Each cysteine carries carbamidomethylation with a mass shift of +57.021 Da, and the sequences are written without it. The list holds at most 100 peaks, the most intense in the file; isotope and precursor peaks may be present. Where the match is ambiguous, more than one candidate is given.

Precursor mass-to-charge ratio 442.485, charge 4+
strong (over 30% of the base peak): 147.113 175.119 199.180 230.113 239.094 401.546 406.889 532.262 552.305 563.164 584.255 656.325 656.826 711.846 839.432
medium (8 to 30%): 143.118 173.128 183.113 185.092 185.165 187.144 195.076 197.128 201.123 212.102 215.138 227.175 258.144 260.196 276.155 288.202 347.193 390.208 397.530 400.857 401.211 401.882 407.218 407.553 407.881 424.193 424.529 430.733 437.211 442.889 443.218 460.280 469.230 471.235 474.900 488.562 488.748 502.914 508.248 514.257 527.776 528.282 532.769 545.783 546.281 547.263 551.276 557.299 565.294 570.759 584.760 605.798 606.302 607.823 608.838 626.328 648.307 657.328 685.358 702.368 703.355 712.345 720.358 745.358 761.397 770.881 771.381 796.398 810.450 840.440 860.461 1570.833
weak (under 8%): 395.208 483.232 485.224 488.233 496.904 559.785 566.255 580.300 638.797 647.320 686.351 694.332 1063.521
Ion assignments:
mz,ion
199.18,a2
656.33,y11^2
656.83,y11^2 13C
711.85,y12-17^2
532.26,y9^2
147.11,y1
839.43,y7
227.18,b2
771.38,y13^2 13C
770.88,y13^2
702.37,y6
657.33,y11^2 13C2
712.35,y12-17^2 13C
606.30,y10^2 13C
347.19,y3
605.80,y10^2
258.14,y2-18
532.77,y9^2 13C
840.44,y7 13C
685.36,y6-17
720.36,y12^2
276.16,y2
488.75,y8^2
460.28,y4
514.26,y13^3
1063.52,y9
647.32,y11-18^2
Likeliest peptide: LITQTFSHHNQLAQ[+0.9840]K
Confidence: 99%
Modifications: deamidation on Q14
Theoretical neutral mass: 1765.9111 Da
Bonds covered: 12 of 14
Species: Homo sapiens
Stretches of unproven order: N10-Q11

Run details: Material from Homo sapiens was analysed. Sample details: strain: NB4; material: cells; medium: RPMI-1640; method: label-free nanoLC-MS/MS, Q Exactive, Top10 HCD. Protease for the digest: trypsin. Fragmentation was carried out by HCD.